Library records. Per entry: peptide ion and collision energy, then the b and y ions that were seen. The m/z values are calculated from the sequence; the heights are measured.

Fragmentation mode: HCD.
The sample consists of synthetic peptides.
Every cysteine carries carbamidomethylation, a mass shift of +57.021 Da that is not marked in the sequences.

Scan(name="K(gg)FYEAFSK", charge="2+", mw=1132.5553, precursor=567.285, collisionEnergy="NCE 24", masses=np.array([147.113, 234.145, 381.213, 390.214, 452.250, 553.277, 581.293, 682.320, 744.356, 753.357, 891.425, 900.425, 987.457]), heights=np.array([12, 29, 15, 34, 21, 17, 26, 11, 100, 11, 27, 17, 10]), ann=["y1", "y2", "y3", "b2", "y4", "b3", "y5", "b4", "y6", "b5", "y7", "b6", "b7"])

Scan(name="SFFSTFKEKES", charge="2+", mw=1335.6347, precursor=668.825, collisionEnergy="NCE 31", masses=np.array([106.050, 235.108, 363.187, 382.176, 478.240, 492.230, 551.774, 616.303, 620.325, 625.309, 767.393, 868.441, 955.473, 974.462, 1102.557]), heights=np.array([9, 78, 17, 13, 9, 9, 35, 22, 22, 9, 13, 22, 100, 9, 26]), ann=["y1", "b2", "y3", "b3", "y8 2+", "y4", "y9 2+", "b10 2+", "y5", "y10 2+", "y6", "y7", "y8", "b8", "b9"])

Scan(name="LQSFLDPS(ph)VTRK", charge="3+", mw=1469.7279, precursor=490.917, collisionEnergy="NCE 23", masses=np.array([147.113, 242.150, 329.182, 384.194, 404.262, 476.250, 498.250, 571.784, 589.334, 615.300, 670.328, 679.329, 704.361, 767.381, 882.408, 995.492]), heights=np.array([9, 71, 10, 78, 3, 6, 12, 9, 3, 100, 6, 10, 26, 28, 7, 3]), ann=["y1", "b2", "b3", "y6 2+", "y3", "b4", "y8 2+", "y9 2+", "b5", "y10 2+", "y5", "y11 2+", "b6", "y6", "y7", "y8"])

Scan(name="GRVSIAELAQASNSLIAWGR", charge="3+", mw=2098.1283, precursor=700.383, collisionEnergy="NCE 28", masses=np.array([175.119, 232.140, 245.132, 357.201, 413.743, 418.220, 449.261, 489.257, 513.291, 548.809, 584.352, 592.325, 602.341, 692.863, 713.394, 715.425, 749.405, 802.457, 826.478, 841.465, 897.515, 916.500, 1003.532, 1025.574, 1074.569, 1096.611, 1183.643, 1202.628, 1273.665, 1497.802]), heights=np.array([13, 58, 4, 16, 49, 40, 47, 98, 18, 29, 11, 4, 82, 25, 100, 38, 5, 51, 71, 5, 76, 56, 95, 31, 65, 15, 5, 29, 5, 4]), ann=["y1", "y2", "y4 2+", "b7 2+", "b8 2+", "y3", "b9 2+", "y4", "b10 2+", "b11 2+", "b6", "b12 2+", "y5", "b14 2+", "b7", "y6", "b15 2+", "y7", "b8", "b17 2+", "b9", "y8", "y9", "b10", "y10", "b11", "b12", "y11", "y12", "b15"])

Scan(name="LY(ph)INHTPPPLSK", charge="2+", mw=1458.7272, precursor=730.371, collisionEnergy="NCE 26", masses=np.array([147.113, 234.145, 357.121, 444.282, 470.205, 508.734, 541.334, 552.314, 557.260, 584.248, 613.802, 638.387, 657.318, 673.829, 739.435, 822.355, 876.494, 990.537, 1016.460, 1103.621, 1226.597, 1313.629]), heights=np.array([9, 32, 29, 13, 12, 12, 16, 15, 3, 4, 9, 100, 8, 8, 27, 60, 7, 15, 3, 10, 15, 3]), ann=["y1", "y2", "b2", "y4", "b3", "b8 2+", "y5", "y10 2+", "b9 2+", "b4", "b10 2+", "y6", "b11 2+", "y11 2+", "y7", "b6", "y8", "y9", "b8", "y10", "b10", "b11"])

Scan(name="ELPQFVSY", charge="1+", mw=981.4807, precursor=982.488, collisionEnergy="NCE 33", masses=np.array([182.081, 269.113, 340.187, 468.245, 515.250, 615.314, 643.309, 714.382, 740.361, 801.414]), heights=np.array([5, 42, 5, 19, 12, 42, 8, 21, 100, 4]), ann=["y1", "y2", "b3", "b4", "y4", "b5", "y5", "b6", "y6", "b7"])

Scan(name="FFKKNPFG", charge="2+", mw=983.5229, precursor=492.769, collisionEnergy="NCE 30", masses=np.array([223.108, 276.171, 295.144, 320.160, 345.700, 381.719, 419.235, 434.203, 455.253, 551.334, 562.298, 665.377, 690.393, 762.430, 837.462]), heights=np.array([19, 7, 21, 35, 13, 16, 64, 13, 42, 6, 30, 23, 100, 12, 26]), ann=["y2", "b4 2+", "b2", "y3", "y6 2+", "b6 2+", "y7 2+", "y4", "b7 2+", "b4", "y5", "b5", "y6", "b6", "y7"])

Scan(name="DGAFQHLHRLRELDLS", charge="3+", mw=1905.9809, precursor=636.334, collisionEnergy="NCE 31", masses=np.array([106.050, 110.071, 173.056, 219.134, 244.093, 391.161, 501.291, 569.820, 626.362, 656.279, 694.891, 730.879, 758.921, 769.363, 787.421, 832.455, 844.934, 867.974, 896.484, 901.476]), heights=np.array([40, 17, 67, 10, 70, 7, 23, 50, 30, 7, 87, 7, 93, 7, 23, 100, 73, 27, 10, 23]), ann=["y1", "H immonium", "b2", "y2", "b3", "b4", "y8 2+", "y9 2+", "y10 2+", "b6", "y11 2+", "b12 2+", "y12 2+", "b7", "b13 2+", "y13 2+", "b14 2+", "y14 2+", "y15 2+", "b15 2+"])

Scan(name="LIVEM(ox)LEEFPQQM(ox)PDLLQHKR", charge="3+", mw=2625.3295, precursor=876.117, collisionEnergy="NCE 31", masses=np.array([175.119, 227.175, 303.214, 326.244, 341.211, 397.753, 440.273, 455.286, 503.793, 568.331, 577.311, 602.322, 641.340, 681.415, 705.370, 715.406, 753.896, 794.500, 827.430, 844.448, 891.951, 909.526, 956.473, 973.491, 1006.579, 1013.015, 1086.532, 1120.559, 1151.054, 1153.615, 1281.673, 1409.732, 1506.785, 1653.853]), heights=np.array([41, 100, 14, 14, 1, 5, 24, 9, 16, 23, 6, 8, 5, 18, 3, 3, 63, 35, 24, 16, 8, 7, 11, 7, 93, 10, 5, 2, 4, 13, 8, 3, 18, 3]), ann=["y1", "b2", "y2", "b3", "y5 2+", "y6 2+", "y3", "b4", "y8 2+", "y4", "y9 2+", "b5", "y10 2+", "y5", "y11 2+", "b6", "y12 2+", "y6", "y13 2+", "b7", "y14 2+", "y7", "y15 2+", "b8", "y8", "y16 2+", "y17 2+", "b9", "y18 2+", "y9", "y10", "y11", "y12", "y13"])